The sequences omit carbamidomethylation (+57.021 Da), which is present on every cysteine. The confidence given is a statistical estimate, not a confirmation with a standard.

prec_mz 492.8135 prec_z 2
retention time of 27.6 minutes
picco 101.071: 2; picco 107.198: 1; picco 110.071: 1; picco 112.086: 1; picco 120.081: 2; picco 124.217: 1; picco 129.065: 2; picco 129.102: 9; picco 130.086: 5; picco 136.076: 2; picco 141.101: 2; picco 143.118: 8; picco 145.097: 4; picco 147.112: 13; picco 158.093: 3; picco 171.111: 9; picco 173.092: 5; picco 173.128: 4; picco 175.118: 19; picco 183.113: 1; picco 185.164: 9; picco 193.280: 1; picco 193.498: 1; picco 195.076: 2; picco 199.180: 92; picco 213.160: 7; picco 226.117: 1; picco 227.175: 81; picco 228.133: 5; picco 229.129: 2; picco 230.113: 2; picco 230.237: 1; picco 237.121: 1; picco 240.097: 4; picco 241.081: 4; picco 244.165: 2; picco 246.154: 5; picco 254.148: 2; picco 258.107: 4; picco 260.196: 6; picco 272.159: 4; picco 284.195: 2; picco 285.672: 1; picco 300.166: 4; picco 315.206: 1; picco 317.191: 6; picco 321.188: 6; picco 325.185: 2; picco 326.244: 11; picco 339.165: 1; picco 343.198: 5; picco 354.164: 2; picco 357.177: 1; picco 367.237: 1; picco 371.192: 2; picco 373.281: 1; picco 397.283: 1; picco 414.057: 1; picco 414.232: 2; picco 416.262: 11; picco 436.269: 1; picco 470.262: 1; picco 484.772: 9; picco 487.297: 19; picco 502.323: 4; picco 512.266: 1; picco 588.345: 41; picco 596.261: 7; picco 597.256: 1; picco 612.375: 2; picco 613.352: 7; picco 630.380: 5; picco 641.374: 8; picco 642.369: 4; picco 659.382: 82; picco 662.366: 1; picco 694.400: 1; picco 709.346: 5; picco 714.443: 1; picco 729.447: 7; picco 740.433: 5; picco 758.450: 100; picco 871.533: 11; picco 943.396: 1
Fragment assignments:
y1	175.118
y2	246.154
y3	317.191
y4	416.262
y5	487.297
y6	588.345
y7	659.382
y8	758.450
y9	871.533
y9 2+	436.269
b2	227.175
b3	326.244
b4	397.283
y1-NH3	158.093
y2-NH3	229.129
y3-NH3	300.166
y6-H2O 2+	285.672
y7-H2O	641.374
y7-H2O 2+	321.188
y8-H2O	740.433
a2	199.180
int. VA-CO	143.118
int. AT-CO	145.097
int. VA	171.111
int. AT	173.092
int. LV-CO	185.164
int. LV	213.160
int. VAT-H2O	254.148
int. VAT	272.159
int. LVA	284.195
int. VATA	343.198
R-NH3 immonium	112.086
Potential peptides:
1. ILVATAVAAR [99%]
Mods: none; Monoisotopic mass: 983.6128 Da; Intensity explained: 79%; Bond coverage: 9 of 9; Measured neutral mass: 983.612 Da; Stretches of unproven order: none

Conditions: Sample source (organism): Homo sapiens. Sample conditions: run type: fraction series; strain: HCCLM3; material: cells; health: hepatocellular carcinoma; method: Q Exactive, data-dependent LC-MS/MS. Fragmentation | HCD.